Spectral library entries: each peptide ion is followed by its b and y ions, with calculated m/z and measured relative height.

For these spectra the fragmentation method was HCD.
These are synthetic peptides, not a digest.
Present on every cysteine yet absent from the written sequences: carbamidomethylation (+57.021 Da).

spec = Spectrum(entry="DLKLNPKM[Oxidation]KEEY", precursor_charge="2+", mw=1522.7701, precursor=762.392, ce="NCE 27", ions=[
    (671.855,999,"b11^2"),
    (940.444,509,"y7"),
    (704.879,460,"y11^2"),
    (584.340,450,"b5"),
    (470.297,420,"b4"),
    (607.334,380,"b10^2"),
    (648.337,360,"y10^2"),
    (1054.487,280,"y8"),
    (1167.571,220,"y9"),
    (357.213,150,"b3"),
    (568.261,110,"y4"),
    (715.297,110,"y5"),
    (542.813,100,"b9^2"),
    (182.081,90,"y1"),
    (1084.618,80,"b9"),
    (809.488,70,"b7"),
    (843.392,60,"y6"),
    (1213.661,50,"b10"),
    (229.118,40,"b2"),
    (311.124,40,"y2"),
    (956.523,40,"b8"),
    (440.166,30,"y3"),
    (527.747,20,"y8^2"),
    (1295.666,20,"y10")
])

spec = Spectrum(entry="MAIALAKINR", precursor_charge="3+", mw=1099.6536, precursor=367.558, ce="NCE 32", ions=[
    (601.378,999,"y5"),
    (785.499,709,"y7"),
    (402.246,519,"y3"),
    (530.341,519,"y4"),
    (393.253,470,"y7^2"),
    (714.462,450,"y6"),
    (175.119,410,"y1"),
    (357.735,250,"y6^2"),
    (301.193,220,"y5^2"),
    (289.162,170,"y2"),
    (203.085,160,"b2"),
    (265.674,110,"y4^2"),
    (449.795,80,"y8^2"),
    (485.314,70,"y9^2"),
    (316.169,30,"b3"),
    (387.206,20,"b4")
])

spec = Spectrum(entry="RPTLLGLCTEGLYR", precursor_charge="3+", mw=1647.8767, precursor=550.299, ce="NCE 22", ions=[
    (738.378,999,"y6"),
    (508.288,969,"y4"),
    (751.482,829,"b7"),
    (638.398,699,"b6"),
    (898.409,549,"y7"),
    (449.708,519,"y7^2"),
    (637.330,509,"y5"),
    (376.245,390,"b7^2"),
    (456.260,330,"b8^2"),
    (571.305,230,"b10^2"),
    (911.513,200,"b8"),
    (581.377,190,"b5"),
    (369.693,180,"y6^2"),
    (506.784,170,"b9^2"),
    (338.182,150,"y2"),
    (319.703,120,"b6^2"),
    (599.816,120,"b11^2"),
    (468.293,110,"b4"),
    (506.250,110,"y8^2"),
    (451.266,80,"y3"),
    (1012.561,60,"b9"),
    (175.119,50,"y1"),
    (534.761,50,"y9^2"),
    (656.358,40,"b12^2"),
    (1068.514,40,"y9"),
    (591.303,20,"y10^2"),
    (737.890,20,"b13^2"),
    (254.161,10,"b2"),
    (1011.493,10,"y8"),
    (1198.625,10,"b11")
])

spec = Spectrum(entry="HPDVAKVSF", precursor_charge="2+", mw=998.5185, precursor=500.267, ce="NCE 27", ions=[
    (431.737,999,"y8^2"),
    (253.118,708,"y2"),
    (862.467,624,"y8"),
    (235.119,458,"b2"),
    (417.727,312,"b8^2"),
    (648.346,229,"b6"),
    (765.414,229,"y7"),
    (166.086,187,"y1"),
    (374.211,187,"b7^2"),
    (747.415,187,"b7"),
    (520.251,146,"b5"),
    (650.387,125,"y6"),
    (551.319,83,"y5"),
    (352.187,62,"y3"),
    (449.214,62,"b4"),
    (480.282,62,"y4"),
    (324.677,42,"b6^2"),
    (350.146,42,"b3")
])

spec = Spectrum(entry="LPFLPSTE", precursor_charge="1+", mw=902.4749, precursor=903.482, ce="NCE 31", ions=[
    (358.213,999,"b3"),
    (433.193,759,"y4"),
    (471.297,310,"b4"),
    (211.144,250,"b2"),
    (249.108,160,"y2"),
    (546.277,120,"y5"),
    (148.060,70,"y1"),
    (790.398,50,"y7"),
    (336.140,40,"y3"),
    (756.429,30,"b7")
])

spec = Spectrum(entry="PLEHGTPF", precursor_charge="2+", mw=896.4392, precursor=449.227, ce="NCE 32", ions=[
    (263.139,999,"y2"),
    (635.315,210,"b6"),
    (166.086,150,"y1"),
    (534.267,130,"b5"),
    (340.187,80,"b3"),
    (477.246,80,"b4"),
    (211.144,50,"b2"),
    (267.637,50,"b5^2"),
    (318.161,50,"b6^2"),
    (239.126,30,"b4^2"),
    (364.187,20,"y3"),
    (366.687,10,"b7^2"),
    (800.394,10,"y7")
])

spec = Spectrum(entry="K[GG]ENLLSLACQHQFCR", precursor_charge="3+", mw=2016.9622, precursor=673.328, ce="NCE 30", ions=[
    (823.898,999,"y13^2"),
    (710.335,949,"y11^2"),
    (653.793,939,"y10^2"),
    (610.277,629,"y4"),
    (766.877,380,"y12^2"),
    (747.336,350,"y5"),
    (888.419,350,"y14^2"),
    (1106.462,300,"y8"),
    (1035.425,290,"y7"),
    (482.218,260,"y3"),
    (553.735,260,"y8^2"),
    (372.188,220,"b2"),
    (875.394,200,"y6"),
    (1306.578,200,"y10"),
    (599.315,150,"b4"),
    (175.119,140,"y1"),
    (374.171,130,"y5^2"),
    (486.231,110,"b3"),
    (518.216,110,"y7^2"),
    (712.399,110,"b5"),
    (335.150,100,"y2"),
    (799.431,90,"b6"),
    (1219.546,90,"y9"),
    (983.552,70,"b8"),
    (912.515,50,"b7"),
    (1419.662,50,"y11"),
    (842.417,40,"b13^2")
])

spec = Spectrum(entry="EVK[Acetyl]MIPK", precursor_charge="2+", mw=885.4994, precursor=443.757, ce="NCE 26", ions=[
    (244.166,999,"y2"),
    (658.396,310,"y5"),
    (488.290,240,"y4"),
    (357.250,210,"y3"),
    (329.701,130,"y5^2"),
    (147.113,100,"y1"),
    (379.236,50,"y6^2"),
    (399.224,40,"b3"),
    (229.118,30,"b2"),
    (530.264,30,"b4"),
    (757.464,20,"y6")
])

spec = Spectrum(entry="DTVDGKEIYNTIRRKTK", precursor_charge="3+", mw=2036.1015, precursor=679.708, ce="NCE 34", ions=[
    (861.487,999,"y14^2"),
    (803.973,769,"y13^2"),
    (217.082,440,"b2"),
    (711.415,420,"y11^2"),
    (911.021,310,"y15^2"),
    (646.893,200,"y10^2"),
    (147.113,140,"y1"),
    (775.462,110,"y12^2"),
    (590.352,80,"y9^2"),
    (248.160,30,"y2"),
    (316.150,30,"b3"),
    (431.177,20,"b4"),
    (511.245,20,"b9^2")
])

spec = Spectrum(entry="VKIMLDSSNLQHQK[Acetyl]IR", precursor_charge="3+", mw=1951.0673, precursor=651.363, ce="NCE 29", ions=[
    (862.959,999,"y14^2"),
    (806.417,809,"y13^2"),
    (740.897,420,"y12^2"),
    (684.355,300,"y11^2"),
    (228.171,230,"b2"),
    (723.426,230,"y5"),
    (626.841,220,"y10^2"),
    (341.255,130,"b3"),
    (851.485,130,"y6"),
    (586.367,120,"y4"),
    (175.119,100,"y1"),
    (458.309,80,"y3"),
    (964.569,50,"y7"),
    (1252.676,50,"y10"),
    (1367.703,50,"y11"),
    (362.217,40,"y5^2"),
    (583.325,40,"y9^2"),
    (1078.612,40,"y8"),
    (288.203,30,"y2"),
    (927.007,30,"y15^2"),
    (1480.787,30,"y12"),
    (472.295,20,"b4"),
    (988.513,20,"b9"),
    (1165.644,20,"y9"),
    (482.788,10,"y7^2"),
    (1229.656,10,"b11")
])

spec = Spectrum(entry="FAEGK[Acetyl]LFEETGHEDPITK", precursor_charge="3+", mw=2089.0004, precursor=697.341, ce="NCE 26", ions=[
    (936.455,999,"y16^2"),
    (871.933,819,"y15^2"),
    (219.113,699,"b2"),
    (758.370,699,"y13^2"),
    (701.828,619,"y12^2"),
    (458.297,509,"y4"),
    (972.455,370,"b17^2"),
    (971.973,330,"y17^2"),
    (628.294,180,"y11^2"),
    (843.423,170,"y14^2"),
    (348.155,160,"b3"),
    (248.160,150,"y2"),
    (688.366,130,"b6"),
    (147.113,90,"y1"),
    (896.447,90,"y8"),
    (997.495,90,"y9"),
    (816.862,80,"b14^2"),
    (1402.649,80,"y12"),
    (499.251,70,"y9^2"),
    (575.282,70,"b5"),
    (563.772,60,"y10^2"),
    (839.426,60,"y7"),
    (1126.537,60,"y10"),
    (1255.580,60,"y11"),
    (405.177,20,"b4"),
    (420.217,20,"y7^2"),
    (448.727,20,"y8^2"),
    (573.324,20,"y5"),
    (1515.733,20,"y13")
])

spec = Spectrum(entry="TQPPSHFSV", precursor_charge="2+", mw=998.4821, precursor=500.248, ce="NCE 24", ions=[
    (770.383,999,"y7"),
    (230.114,480,"b2"),
    (385.695,270,"y7^2"),
    (673.330,30,"y6"),
    (205.118,10,"y2")
])